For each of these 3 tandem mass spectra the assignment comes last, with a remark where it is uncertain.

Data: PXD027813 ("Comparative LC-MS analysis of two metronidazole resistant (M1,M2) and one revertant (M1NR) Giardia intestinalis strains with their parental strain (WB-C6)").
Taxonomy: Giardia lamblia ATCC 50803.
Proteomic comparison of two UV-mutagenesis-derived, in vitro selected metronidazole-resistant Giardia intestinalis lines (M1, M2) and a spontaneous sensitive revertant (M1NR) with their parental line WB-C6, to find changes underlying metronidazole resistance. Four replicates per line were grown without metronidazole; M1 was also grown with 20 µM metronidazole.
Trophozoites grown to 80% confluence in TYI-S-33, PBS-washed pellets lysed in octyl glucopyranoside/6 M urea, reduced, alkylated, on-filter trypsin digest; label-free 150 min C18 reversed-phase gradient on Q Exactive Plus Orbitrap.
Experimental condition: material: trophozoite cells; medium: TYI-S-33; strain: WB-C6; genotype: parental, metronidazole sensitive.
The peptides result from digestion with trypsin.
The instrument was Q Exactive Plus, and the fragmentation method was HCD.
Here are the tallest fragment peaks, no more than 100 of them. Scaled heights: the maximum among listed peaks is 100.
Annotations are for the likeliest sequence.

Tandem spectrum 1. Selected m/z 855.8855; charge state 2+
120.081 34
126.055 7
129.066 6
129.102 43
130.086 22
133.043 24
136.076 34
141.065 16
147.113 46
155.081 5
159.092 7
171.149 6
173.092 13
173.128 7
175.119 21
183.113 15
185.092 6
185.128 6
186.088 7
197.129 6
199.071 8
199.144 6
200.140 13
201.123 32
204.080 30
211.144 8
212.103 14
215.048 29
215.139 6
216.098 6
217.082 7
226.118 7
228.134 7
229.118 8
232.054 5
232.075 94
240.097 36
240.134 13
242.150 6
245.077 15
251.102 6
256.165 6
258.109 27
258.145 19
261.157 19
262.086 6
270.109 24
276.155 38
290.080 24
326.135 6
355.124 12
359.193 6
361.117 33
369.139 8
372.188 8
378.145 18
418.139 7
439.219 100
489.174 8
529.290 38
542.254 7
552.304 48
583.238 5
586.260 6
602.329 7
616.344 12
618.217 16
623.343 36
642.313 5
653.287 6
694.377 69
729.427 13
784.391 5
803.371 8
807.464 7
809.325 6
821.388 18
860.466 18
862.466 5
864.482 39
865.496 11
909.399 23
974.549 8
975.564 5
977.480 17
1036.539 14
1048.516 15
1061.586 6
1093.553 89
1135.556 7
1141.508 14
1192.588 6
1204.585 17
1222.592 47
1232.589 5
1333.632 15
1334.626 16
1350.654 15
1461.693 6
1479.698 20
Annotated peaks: y1 at 147.113, y2 at 276.155, y3 at 439.219, y4 at 552.304, y5 at 623.343, y6 at 694.377, y7 at 807.464, y8 at 864.482, y9 at 1036.539, y10 at 1093.553, y11 at 1222.592, y12 at 1350.654, y13 at 1479.698, b2 at 232.075, b3 at 361.117, b4 at 489.174, b5 at 618.217, y1-H2O at 129.102, y1-NH3 at 130.086, y2-H2O at 258.145, y11-H2O at 1204.585, y12-NH3 at 1333.632, y13-H2O at 1461.693, a2 at 204.080, internal-IA at 185.128, internal-EQ-H2O at 240.097, internal-GIA at 242.150, internal-IAA at 256.165, internal-EQ at 258.109, internal-C(cam)E-CO at 262.086, internal-C(cam)E at 290.080, internal-C(cam)EQ at 418.139, immonium C(cam) at 133.043, immonium Y at 136.076, y12-NH3 isotope at 1334.626
Sequence: AC(cam)EQEGD(cam)GIAAIYEK 45% or AC(cam)EQEGD(cam)GLAAIYEK 45%
The sequence fits with Ile and with Leu.

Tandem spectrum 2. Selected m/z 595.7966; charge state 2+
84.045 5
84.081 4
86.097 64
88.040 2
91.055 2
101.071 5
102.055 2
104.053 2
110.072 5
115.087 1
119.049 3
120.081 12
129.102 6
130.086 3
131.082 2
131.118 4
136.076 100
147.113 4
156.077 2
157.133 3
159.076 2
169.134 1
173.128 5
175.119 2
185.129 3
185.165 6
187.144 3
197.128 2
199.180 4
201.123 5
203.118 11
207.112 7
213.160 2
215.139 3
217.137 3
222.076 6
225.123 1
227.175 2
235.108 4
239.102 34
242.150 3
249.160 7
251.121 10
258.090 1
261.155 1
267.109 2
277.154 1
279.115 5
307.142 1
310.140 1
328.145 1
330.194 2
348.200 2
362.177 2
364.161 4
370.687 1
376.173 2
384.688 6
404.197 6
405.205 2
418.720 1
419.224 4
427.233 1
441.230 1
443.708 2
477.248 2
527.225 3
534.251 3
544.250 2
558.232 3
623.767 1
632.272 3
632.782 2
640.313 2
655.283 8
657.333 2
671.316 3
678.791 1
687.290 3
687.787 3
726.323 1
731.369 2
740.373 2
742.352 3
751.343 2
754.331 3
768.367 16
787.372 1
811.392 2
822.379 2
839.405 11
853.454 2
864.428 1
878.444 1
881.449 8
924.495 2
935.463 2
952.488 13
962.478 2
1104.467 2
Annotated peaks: y2 at 239.102, y3 at 310.140, b3 at 348.200, b4 at 477.248, b5 at 640.313, b6 at 768.367, b6(2+) at 384.688, b7 at 881.449, b7(2+) at 441.230, b8 at 952.488, y5-NH3 at 534.251, b3-H2O at 330.194, b6-NH3 at 751.343, b6-NH3(2+) at 376.173, b7-NH3 at 864.428, b8-NH3 at 935.463, a6 at 740.373, a7 at 853.454, a8 at 924.495, internal-LA-CO at 157.133, internal-LA at 185.129, internal-AY-CO at 207.112, internal-AY at 235.108, internal-QL at 242.150, internal-HE at 267.109, internal-PHE at 364.161, internal-PHEY at 527.225, internal-HEYQ at 558.232, internal-PHEYQ at 655.283, immonium E-H2O at 84.045, immonium L/I at 86.097, immonium Q at 101.071, immonium E at 102.055, immonium H at 110.072, immonium Y at 136.076
Sequence: IPHEYQLAYG 99%
Modified residues: none
Molecular formula: C56H79N13O16
Calculated monoisotopic mass: 1189.5768 Da
Error: +1.6 ppm
Bonds covered: 6 of 9
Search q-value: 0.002
Protein's organism: Giardia intestinalis
Cleavage: one end was not made by the enzyme

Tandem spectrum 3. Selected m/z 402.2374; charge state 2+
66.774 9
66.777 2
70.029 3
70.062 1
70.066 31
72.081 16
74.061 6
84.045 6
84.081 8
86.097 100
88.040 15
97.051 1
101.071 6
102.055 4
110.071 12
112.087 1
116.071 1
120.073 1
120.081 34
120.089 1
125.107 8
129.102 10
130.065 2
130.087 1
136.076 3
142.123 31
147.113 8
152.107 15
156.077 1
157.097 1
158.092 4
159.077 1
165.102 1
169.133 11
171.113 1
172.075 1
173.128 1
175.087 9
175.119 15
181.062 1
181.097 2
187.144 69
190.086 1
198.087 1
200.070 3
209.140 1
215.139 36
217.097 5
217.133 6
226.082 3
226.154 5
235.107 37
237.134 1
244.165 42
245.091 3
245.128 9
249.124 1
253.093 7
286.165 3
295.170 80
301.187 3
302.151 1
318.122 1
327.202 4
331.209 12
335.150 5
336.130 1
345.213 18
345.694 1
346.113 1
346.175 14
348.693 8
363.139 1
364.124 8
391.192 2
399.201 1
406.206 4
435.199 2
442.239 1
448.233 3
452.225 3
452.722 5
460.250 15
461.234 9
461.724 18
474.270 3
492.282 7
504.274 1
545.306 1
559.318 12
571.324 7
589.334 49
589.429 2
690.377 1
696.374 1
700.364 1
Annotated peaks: y1 at 147.113, y2 at 244.165, y3 at 345.213, y4 at 492.282, y5 at 589.334, y5(2+) at 295.170, y6 at 690.377, y6(2+) at 345.694, b2 at 215.139, y1-H2O at 129.102, y1-NH3 at 130.087, y2-H2O at 226.154, y3-H2O at 327.202, y4-H2O at 474.270, y5-H2O at 571.324, y5-H2O(2+) at 286.165, a2 at 187.144, internal-PF-CO at 217.133, internal-PF at 245.128, internal-FT at 249.124, internal-TPF at 346.175, immonium P at 70.066, immonium T at 74.061, immonium K-NH3 at 84.081, immonium L/I at 86.097, immonium F at 120.081
Sequence: LTPFTPK 99%
Modified residues: none
Molecular formula: C39H62N8O10
Calculated monoisotopic mass: 802.4589 Da
Error: +1.7 ppm
Bonds covered: 6 of 6
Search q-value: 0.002
Protein's organism: Giardia intestinalis
Cleavage: one end was not made by the enzyme